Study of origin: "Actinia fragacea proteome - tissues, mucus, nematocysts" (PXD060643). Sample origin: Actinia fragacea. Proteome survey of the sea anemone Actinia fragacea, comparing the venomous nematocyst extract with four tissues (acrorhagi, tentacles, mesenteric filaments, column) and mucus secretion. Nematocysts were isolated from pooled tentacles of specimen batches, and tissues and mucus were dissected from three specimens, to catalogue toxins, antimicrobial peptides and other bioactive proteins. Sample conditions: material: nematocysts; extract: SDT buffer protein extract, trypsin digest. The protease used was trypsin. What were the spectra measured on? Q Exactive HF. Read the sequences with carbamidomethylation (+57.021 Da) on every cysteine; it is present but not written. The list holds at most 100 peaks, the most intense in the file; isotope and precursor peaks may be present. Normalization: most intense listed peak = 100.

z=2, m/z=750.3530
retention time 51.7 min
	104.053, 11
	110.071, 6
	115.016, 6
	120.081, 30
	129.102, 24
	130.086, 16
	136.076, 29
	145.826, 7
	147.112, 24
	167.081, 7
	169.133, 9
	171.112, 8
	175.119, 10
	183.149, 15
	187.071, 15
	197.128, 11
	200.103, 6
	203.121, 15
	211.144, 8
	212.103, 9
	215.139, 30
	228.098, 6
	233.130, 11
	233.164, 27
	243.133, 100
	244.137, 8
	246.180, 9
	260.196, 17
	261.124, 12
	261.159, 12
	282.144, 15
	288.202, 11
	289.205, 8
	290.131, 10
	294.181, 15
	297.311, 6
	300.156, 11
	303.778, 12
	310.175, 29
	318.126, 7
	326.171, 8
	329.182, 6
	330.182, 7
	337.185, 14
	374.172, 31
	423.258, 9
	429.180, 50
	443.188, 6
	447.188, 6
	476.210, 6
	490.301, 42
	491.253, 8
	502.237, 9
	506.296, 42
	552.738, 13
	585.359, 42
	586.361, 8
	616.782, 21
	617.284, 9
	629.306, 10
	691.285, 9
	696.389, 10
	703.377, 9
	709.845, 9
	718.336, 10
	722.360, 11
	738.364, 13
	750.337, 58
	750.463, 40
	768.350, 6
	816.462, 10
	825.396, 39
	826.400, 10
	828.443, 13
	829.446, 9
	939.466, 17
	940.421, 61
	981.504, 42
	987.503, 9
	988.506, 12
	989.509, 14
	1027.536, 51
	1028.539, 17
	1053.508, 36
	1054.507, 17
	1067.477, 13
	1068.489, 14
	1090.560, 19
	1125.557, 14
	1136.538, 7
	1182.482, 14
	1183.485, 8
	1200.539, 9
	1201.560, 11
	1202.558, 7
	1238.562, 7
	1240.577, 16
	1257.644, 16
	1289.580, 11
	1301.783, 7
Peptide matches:
1. EGLM[+15.9949]LDSGEELYK: 0.99
Mods: oxidation on M4
Calculated mass: 1498.6861 Da
Precursor mass error: +3.5 ppm
Intensity explained: 27%
Bond coverage: 9 of 12
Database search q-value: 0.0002
Protein: Dynein heavy chain, cytoplasmic (LOC116299720, A0A6P8I8B9)
Residues: 3034-3046
Observed mass: 1498.691 Da
Explained peaks:
104.053	Imm-M
129.102	y1-18
130.086	y1-17
136.076	Imm-Y
147.112	y1
187.071	b2
282.144	b3-18
300.156	b3
310.175	y2
423.258	y3
429.180	b4-18
447.188	b4
738.364	y6
825.396	y7
826.400	y7 iso1
940.421	y8
1053.508	y9
1054.507	y9 iso1
1136.538	y10-64
1200.539	y10
1289.580	b12-64
Probably co-isolated: LEMVAQDQPIDLK (2+), giving b2 243.133, y2 260.196, b3 374.172, y5 585.359, y7 828.443, y9 1027.536, b10 1125.557, b11 1240.577, y11 1257.644